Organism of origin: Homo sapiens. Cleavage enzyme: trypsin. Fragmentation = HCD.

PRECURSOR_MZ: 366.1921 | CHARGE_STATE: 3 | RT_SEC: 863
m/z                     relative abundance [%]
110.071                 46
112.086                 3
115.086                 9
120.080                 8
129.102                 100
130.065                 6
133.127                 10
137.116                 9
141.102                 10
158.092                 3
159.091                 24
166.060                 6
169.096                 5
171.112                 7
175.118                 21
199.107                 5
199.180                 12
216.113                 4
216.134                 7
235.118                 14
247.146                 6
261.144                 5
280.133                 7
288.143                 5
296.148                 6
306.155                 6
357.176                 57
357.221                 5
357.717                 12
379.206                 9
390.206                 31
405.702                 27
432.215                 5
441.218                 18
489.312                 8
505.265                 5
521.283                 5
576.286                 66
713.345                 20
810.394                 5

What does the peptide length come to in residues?
It has 9 residues.

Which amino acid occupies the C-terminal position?
R (arginine).

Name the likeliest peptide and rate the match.
  SKAPHWTNR	firm, 99%

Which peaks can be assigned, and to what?
y4 576.286, y5²⁺ 357.176, imm H 110.071, y3 390.206, y6²⁺ 405.702, imm W 159.091, y1 175.118, y5 713.345, y7²⁺ 441.218, internal PH 235.118, internal AP-CO 141.102, b2 216.134, y4-NH3²⁺ 280.133, internal APH 306.155, b5²⁺ 261.144, internal AP 169.096, y7-H2O²⁺ 432.215, y6 810.394, b5 521.283, y8²⁺ 505.265, b2-NH3 199.107, imm R-NH3 112.086, y1-NH3 158.092

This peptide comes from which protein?
Krev interaction trapped protein 1 (KRIT1, O00522), residues 592 to 600.

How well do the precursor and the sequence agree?
With a calculated m/z of 366.1931, the error comes to -2.6 ppm.